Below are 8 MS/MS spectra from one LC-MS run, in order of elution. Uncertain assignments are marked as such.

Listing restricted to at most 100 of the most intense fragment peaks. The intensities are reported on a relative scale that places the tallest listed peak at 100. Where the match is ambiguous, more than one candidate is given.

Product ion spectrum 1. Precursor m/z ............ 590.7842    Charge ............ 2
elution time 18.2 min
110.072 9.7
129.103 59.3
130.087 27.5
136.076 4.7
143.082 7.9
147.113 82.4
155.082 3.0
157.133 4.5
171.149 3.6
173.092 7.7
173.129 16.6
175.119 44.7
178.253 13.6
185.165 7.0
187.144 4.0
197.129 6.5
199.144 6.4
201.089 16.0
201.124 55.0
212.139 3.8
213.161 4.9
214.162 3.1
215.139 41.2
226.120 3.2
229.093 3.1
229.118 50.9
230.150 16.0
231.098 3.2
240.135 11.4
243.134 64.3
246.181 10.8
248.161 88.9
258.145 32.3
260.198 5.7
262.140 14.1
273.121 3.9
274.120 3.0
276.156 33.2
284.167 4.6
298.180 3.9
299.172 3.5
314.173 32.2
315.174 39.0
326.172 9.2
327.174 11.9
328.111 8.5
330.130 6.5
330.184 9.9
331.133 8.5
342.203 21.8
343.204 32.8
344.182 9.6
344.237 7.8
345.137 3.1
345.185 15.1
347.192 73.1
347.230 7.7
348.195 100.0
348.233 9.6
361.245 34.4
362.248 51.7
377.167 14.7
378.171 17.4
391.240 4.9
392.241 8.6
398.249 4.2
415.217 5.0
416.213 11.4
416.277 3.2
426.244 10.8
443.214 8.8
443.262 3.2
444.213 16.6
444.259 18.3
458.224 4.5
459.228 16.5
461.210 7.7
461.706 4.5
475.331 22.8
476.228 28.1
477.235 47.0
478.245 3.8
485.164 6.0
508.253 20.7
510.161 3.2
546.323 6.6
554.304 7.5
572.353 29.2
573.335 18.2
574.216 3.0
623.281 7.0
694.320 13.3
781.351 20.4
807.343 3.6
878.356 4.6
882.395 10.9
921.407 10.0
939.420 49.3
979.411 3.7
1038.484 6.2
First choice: AAVGTSADTMTR
Posterior probability: 90%
Elemental formula: C46H81N15O19S
Precursor neutral mass: 1179.554 Da
Cleavage: one end was not made by the enzyme
Ion assignments: 143.08: b2; 175.12: y1; 299.17: b4; 461.21: y9-H2O²⁺; 461.71: y9-NH3²⁺; 508.25: y4; 623.28: y5; 694.32: y6; 781.35: y7; 882.40: y8; 921.41: y9-H2O; 939.42: y9; 1038.48: y10

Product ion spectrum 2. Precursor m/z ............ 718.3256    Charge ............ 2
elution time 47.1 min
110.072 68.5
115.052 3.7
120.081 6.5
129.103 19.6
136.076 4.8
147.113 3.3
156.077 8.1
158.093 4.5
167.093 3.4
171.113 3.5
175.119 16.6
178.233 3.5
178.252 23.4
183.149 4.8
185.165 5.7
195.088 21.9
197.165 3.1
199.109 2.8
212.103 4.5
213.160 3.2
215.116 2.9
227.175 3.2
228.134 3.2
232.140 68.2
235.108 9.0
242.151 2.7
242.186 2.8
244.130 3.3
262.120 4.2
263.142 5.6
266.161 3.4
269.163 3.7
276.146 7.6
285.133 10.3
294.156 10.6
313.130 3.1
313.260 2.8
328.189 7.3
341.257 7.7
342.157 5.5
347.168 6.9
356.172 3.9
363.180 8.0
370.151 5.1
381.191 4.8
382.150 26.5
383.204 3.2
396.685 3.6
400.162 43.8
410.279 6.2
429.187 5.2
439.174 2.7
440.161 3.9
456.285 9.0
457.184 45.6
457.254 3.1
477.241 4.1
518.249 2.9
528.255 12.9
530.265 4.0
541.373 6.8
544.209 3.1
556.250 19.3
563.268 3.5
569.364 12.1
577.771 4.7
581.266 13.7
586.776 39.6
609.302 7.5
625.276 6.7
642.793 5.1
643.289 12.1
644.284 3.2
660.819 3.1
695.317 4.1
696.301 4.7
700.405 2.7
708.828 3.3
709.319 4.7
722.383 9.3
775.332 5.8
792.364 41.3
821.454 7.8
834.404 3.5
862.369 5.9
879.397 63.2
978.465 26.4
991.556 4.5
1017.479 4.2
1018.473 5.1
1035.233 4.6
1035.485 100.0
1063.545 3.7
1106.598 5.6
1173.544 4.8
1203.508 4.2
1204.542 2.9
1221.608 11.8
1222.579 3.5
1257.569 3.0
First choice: DFHGVSPNSFDGR at M+1
Posterior probability: 99%
Elemental formula: C62H87N19O21
Precursor neutral mass: 1434.637 Da (M+1 peak)
Ion assignments: 110.07: immonium H; 120.08: immonium F; 158.09: y1-NH3; 167.09: HG-CO internal; 175.12: y1; 195.09: HG internal; 212.10: PN internal; 215.12: y2-NH3; 232.14: y2; 235.11: a2; 244.13: GVS internal; 285.13: FH internal; 294.16: HGV internal; 342.16: FHG internal; 347.17: y3; 381.19: HGVS internal; 382.15: b3-H2O; 396.69: y7²⁺; 400.16: b3; 429.19: a4; 439.17: b4-H2O; 457.18: b4; 518.25: y10²⁺; 528.26: a5; 556.25: b5; 577.77: y11-H2O²⁺; 581.27: y5; 586.78: y11²⁺; 625.28: b6-H2O; 643.29: b6; 695.32: y6; 775.33: y7-NH3; 792.36: y7; 862.37: y8-NH3; 879.40: y8; 978.47: y9; 1017.48: y10-H2O; 1018.47: y10-H2O iso1; 1035.49: y10; 1203.51: b11

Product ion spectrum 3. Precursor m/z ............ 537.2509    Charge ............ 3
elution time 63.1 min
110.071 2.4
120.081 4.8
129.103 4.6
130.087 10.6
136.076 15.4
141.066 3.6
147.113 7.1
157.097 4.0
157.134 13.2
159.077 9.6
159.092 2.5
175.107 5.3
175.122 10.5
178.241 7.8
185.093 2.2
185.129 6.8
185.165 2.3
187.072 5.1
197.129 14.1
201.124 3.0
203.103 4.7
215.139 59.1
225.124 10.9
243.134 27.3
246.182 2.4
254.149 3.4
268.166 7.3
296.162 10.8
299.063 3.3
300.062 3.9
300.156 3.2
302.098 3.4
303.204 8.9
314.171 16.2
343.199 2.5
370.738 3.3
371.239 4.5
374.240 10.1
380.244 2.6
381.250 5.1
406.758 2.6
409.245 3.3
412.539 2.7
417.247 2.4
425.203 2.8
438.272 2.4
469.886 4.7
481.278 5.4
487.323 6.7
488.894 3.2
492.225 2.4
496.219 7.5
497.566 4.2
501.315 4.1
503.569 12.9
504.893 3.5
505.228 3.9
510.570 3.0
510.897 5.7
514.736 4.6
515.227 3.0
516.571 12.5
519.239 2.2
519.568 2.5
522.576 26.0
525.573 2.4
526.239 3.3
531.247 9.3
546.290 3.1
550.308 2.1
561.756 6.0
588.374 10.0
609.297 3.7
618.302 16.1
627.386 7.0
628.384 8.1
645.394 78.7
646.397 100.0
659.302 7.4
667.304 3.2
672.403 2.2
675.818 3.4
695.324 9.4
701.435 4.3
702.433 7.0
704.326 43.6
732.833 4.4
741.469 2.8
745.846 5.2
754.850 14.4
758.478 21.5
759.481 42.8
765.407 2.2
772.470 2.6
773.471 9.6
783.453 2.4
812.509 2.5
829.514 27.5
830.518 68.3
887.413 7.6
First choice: TTGDIAPLQEEIER plus a calcium ion in place of two protons (+37.947 Da), site not determined
Posterior probability: 40%
Precursor neutral mass: 1608.731 Da
Ion assignments: 175.11: a2; 175.12: y1; 185.09: b2-H2O; 203.10: b2; 417.25: y3; 469.89: y12³⁺; 503.57: y13³⁺; 526.24: y8²⁺; 531.25: precursor-H2O³⁺; 546.29: y4; 561.76: y9²⁺; 609.30: y10-H2O²⁺; 618.30: y10²⁺; 667.30: y11-NH3²⁺; 675.82: y11²⁺; 695.32: y12-H2O²⁺; 704.33: y12²⁺; 745.85: y13-H2O²⁺; 754.85: y13²⁺

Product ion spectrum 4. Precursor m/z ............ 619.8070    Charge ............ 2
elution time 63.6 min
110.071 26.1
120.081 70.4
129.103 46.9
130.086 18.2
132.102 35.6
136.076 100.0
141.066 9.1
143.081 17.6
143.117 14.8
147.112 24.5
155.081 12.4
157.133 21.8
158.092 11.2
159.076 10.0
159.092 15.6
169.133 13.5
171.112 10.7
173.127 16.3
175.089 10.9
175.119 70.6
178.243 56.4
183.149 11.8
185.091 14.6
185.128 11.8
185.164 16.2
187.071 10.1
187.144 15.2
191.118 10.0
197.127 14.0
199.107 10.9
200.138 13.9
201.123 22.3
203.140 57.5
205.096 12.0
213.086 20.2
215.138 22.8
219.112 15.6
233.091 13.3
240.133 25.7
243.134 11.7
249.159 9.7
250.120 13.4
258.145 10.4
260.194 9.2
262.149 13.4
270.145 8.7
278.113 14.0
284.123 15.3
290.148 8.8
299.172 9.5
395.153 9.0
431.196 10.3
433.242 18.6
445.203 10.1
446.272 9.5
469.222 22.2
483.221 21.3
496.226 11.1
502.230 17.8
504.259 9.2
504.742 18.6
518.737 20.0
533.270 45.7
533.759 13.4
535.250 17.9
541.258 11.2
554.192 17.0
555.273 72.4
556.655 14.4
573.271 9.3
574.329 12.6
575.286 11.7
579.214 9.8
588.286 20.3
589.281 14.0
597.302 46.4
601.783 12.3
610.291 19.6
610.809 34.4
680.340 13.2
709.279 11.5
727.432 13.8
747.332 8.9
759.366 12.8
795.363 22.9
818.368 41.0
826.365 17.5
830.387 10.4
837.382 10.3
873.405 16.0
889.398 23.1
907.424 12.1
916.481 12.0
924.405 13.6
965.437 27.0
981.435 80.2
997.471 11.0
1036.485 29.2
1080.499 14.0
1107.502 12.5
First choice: YNKEPDAFAAL
Posterior probability: 99%
Elemental formula: C57H83N13O18
Precursor neutral mass: 1237.599 Da
Cleavage: one end was not made by the enzyme
Ion assignments: 120.08: immonium F; 132.10: y1; 136.08: immonium Y; 185.13: y2-H2O; 203.14: y2; 250.12: a2; 278.11: b2; 284.12: PDA internal; 290.15: AFA internal; 431.20: PDAF internal; 483.22: b8²⁺; 502.23: PDAFA internal; 518.74: b9²⁺; 535.25: b4; 573.27: PDAFAA internal; 610.81: precursor-H2O²⁺; 747.33: b6; 818.37: b7; 965.44: b8; 1036.49: b9; 1107.50: b10

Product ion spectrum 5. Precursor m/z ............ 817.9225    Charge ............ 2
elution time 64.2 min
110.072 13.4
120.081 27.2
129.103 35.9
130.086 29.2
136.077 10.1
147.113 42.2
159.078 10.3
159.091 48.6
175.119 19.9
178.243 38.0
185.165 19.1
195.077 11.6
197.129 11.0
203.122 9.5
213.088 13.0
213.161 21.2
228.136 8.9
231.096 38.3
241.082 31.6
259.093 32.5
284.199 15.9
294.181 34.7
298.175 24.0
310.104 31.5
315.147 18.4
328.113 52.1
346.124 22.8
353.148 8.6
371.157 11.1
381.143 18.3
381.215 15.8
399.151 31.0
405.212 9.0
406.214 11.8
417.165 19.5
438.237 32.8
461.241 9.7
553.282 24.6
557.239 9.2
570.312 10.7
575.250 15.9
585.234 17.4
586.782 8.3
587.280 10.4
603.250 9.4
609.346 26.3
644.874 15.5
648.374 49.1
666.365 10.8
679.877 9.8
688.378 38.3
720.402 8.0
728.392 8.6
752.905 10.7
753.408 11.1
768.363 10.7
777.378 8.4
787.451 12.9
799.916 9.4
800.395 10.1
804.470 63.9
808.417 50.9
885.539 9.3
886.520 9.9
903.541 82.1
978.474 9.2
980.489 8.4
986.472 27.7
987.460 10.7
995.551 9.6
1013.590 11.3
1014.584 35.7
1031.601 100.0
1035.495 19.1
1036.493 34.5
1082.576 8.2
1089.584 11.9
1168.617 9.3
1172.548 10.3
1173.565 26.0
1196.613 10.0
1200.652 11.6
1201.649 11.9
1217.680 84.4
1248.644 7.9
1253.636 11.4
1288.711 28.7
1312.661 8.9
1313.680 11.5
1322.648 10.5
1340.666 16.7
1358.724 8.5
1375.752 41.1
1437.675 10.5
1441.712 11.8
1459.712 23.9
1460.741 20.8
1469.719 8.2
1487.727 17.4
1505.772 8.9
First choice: EESAWQVRPLGSFK at M+1
Posterior probability: 99%
Elemental formula: C74H112N20O22
Precursor neutral mass: 1633.830 Da (M+1 peak)
Ion assignments: 120.08: immonium F; 129.10: y1-H2O; 130.09: y1-NH3; 147.11: y1; 159.08: SA internal; 159.09: immonium W; 228.14: QV internal; 231.10: a2; 241.08: b2-H2O; 259.09: b2; 294.18: y2; 315.15: WQ internal; 328.11: b3-H2O; 346.12: b3; 381.22: y3; 399.15: b4-H2O; 405.21: LGSF internal; 417.17: b4; 438.24: y4; 570.31: WQVR internal; 575.25: a5; 585.23: b5-H2O; 603.25: b5; 609.35: y10²⁺; 644.87: y11²⁺; 648.37: y6; 679.88: y12-NH3²⁺; 688.38: y12²⁺; 752.91: y13²⁺; 753.41: y13²⁺ iso1; 787.45: y7-NH3; 804.47: y7; 808.42: precursor-H2O²⁺; 885.54: y8-H2O; 886.52: y8-NH3; 903.54: y8; 986.47: b8; 1013.59: y9-H2O; 1014.58: y9-NH3; 1031.60: y9; 1168.62: a10; 1196.61: b10; 1200.65: y10-NH3; 1201.65: y10-NH3 iso1; 1217.68: y10; 1253.64: b11; 1288.71: y11; 1312.66: a12; 1322.65: b12-H2O; 1340.67: b12; 1358.72: y12-NH3; 1375.75: y12; 1469.72: b13-H2O; 1487.73: b13

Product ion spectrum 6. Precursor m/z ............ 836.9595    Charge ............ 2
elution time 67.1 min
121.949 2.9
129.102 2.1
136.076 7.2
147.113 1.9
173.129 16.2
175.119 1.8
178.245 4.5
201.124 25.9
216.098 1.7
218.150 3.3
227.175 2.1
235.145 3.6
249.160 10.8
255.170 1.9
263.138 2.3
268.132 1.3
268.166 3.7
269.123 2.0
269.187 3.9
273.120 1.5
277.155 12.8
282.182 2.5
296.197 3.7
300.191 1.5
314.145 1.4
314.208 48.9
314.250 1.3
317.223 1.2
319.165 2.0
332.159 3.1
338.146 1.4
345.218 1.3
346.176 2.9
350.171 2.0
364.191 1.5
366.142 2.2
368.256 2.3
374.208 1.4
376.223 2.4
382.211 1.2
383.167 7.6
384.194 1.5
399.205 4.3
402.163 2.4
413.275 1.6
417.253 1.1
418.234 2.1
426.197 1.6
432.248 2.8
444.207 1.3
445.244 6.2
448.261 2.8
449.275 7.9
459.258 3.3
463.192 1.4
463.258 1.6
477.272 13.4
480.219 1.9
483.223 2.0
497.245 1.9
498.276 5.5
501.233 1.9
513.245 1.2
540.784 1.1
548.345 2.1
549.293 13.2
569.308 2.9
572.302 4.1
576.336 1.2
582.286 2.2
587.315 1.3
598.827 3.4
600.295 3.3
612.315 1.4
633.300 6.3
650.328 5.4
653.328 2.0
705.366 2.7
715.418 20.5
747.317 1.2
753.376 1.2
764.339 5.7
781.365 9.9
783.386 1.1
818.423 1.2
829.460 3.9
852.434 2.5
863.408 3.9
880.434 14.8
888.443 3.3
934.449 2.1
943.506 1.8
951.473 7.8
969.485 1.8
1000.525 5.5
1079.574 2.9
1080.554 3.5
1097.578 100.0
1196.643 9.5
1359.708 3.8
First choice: SILYVPGNNPK[+42.0106]MVAK
Posterior probability: 90%
Elemental formula: C76H125N19O21S
Protein's organism: Moorella thermoacetica
Precursor neutral mass: 1671.904 Da
Ion assignments: 129.10: y1-H2O; 136.08: immonium Y; 147.11: y1; 173.13: a2; 201.12: b2; 218.15: y2; 227.18: IL internal; 235.15: YV-CO internal; 249.16: LY-CO internal; 263.14: YV internal; 268.17: PK[+42.0106] internal; 269.12: PGN internal; 277.16: LY internal; 296.20: b3-H2O; 300.19: y3-NH3; 314.21: b3; 376.22: LYV internal; 382.21: NPK[+42.0106] internal; 383.17: PGNN internal; 399.21: PK[+42.0106]M internal; 448.26: y4; 449.28: a4; 459.26: b4-H2O; 477.27: b4; 480.22: PGNNP internal; 498.28: PK[+42.0106]MV internal; 540.78: y10-NH3²⁺; 548.35: a5; 549.29: y10²⁺; 569.31: PK[+42.0106]MVA internal; 576.34: b5; 598.83: y11²⁺; 650.33: PGNNPK[+42.0106] internal; 715.42: y6; 829.46: y7; 943.51: y8; 1000.53: y9; 1080.55: y10-NH3; 1097.58: y10; 1196.64: y11; 1359.71: y12

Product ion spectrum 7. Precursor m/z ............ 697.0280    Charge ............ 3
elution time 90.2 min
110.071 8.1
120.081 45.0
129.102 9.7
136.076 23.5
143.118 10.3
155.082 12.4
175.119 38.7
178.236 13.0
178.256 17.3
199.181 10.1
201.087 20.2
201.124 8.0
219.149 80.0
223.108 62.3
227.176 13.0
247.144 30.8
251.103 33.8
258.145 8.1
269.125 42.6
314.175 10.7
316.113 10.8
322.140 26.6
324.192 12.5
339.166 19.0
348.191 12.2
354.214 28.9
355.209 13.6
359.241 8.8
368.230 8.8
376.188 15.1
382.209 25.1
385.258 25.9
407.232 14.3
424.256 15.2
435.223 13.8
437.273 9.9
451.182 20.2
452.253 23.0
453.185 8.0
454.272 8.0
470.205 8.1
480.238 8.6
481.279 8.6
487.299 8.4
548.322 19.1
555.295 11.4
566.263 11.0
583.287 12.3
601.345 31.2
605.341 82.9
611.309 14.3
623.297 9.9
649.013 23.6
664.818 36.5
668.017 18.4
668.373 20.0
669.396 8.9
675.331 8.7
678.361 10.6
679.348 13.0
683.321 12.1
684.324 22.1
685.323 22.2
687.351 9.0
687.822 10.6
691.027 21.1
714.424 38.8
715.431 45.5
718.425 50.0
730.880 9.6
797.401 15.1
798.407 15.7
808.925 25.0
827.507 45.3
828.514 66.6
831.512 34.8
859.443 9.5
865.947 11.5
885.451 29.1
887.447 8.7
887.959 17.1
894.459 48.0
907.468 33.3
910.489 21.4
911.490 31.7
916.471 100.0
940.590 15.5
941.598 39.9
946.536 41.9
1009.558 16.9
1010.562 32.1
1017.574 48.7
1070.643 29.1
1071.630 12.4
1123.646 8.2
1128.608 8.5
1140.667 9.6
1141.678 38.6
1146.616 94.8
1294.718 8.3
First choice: SGIGGTGVVGVLAGAGEGPGVALR, carrying a calcium ion in place of two protons (+37.947 Da) at an undetermined site
Posterior probability: 40%
Precursor neutral mass: 2088.062 Da
Ion assignments: 175.12: y1; 258.15: b3; 359.24: y3; 611.31: b8-H2O; 649.01: y22³⁺; 668.02: y23³⁺; 691.03: precursor-H2O³⁺; 730.88: y16²⁺; 808.93: y18²⁺; 859.44: y19²⁺; 887.96: y20²⁺; 907.47: y21-H2O²⁺; 916.47: y21²⁺

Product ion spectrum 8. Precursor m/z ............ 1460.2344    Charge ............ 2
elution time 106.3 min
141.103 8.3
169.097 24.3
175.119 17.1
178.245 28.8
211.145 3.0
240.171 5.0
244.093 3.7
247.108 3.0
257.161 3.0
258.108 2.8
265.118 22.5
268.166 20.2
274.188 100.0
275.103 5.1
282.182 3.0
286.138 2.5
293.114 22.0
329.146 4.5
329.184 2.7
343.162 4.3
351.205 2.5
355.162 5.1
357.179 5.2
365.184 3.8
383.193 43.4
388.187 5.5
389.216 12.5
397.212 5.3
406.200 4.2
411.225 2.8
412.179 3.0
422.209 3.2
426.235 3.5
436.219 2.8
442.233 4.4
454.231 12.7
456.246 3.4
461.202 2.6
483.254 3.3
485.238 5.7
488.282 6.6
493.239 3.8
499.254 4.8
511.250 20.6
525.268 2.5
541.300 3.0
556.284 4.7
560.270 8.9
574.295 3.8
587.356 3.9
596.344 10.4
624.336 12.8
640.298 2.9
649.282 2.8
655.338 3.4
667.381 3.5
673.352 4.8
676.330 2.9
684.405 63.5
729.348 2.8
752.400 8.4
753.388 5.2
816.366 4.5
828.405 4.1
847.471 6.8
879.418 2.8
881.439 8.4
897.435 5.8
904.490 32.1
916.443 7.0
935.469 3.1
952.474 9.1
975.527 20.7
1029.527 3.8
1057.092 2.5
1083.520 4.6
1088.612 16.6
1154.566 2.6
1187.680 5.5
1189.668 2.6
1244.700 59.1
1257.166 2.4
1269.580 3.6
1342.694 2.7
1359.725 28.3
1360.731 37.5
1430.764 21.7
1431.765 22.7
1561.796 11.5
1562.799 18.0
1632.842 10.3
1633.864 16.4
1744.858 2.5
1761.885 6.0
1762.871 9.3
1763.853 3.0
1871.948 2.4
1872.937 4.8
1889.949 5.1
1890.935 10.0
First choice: EYIPAVDAGIQEAMAN[+0.9840]GVLAGYPVVDVR at M+1
Posterior probability: 90%
Elemental formula: C130H204N32O42S
Protein's organism: Moorella thermoacetica
Precursor neutral mass: 2918.454 Da (M+1 peak)
Ion assignments: 141.10: PA-CO internal; 169.10: PA internal; 175.12: y1; 211.15: IP internal; 244.09: DAG internal; 257.16: y2-NH3; 258.11: QE internal; 265.12: a2; 268.17: PAV internal; 274.19: y2; 275.10: b2-H2O; 282.18: IPA internal; 286.14: AVD internal; 293.11: b2; 329.15: QEA internal; 343.16: VDAG internal; 357.18: AVDA internal; 383.19: PAVD internal; 388.19: b3-H2O; 389.22: y3; 406.20: b3; 411.23: PVVD internal; 442.23: IQEA internal; 454.23: PAVDA internal; 485.24: b4-H2O; 488.28: y4; 511.25: PAVDAG internal; 587.36: y5; 667.38: y6-NH3; 673.35: b6; 684.41: y6; 847.47: y7; 881.44: y17²⁺; 904.49: y8; 916.44: b9; 975.53: y9; 1029.53: b10; 1088.61: y10; 1187.68: y11; 1244.70: y12; 1342.69: y13-NH3; 1359.73: y13; 1360.73: y13 iso1; 1430.76: y14; 1431.77: y14 iso1; 1561.80: y15; 1562.80: y15 iso1; 1632.84: y16; 1744.86: y17-NH3; 1761.89: y17; 1871.95: y18-H2O; 1872.94: y18-H2O iso1; 1889.95: y18

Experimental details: Organism: Moorella thermoacetica ATCC 39073. Sample conditions: strain: ATCC 39073. The peptides come from proteins digested with trypsin. The instrument in this experiment was Orbitrap Fusion Lumos; ions were fragmented by HCD.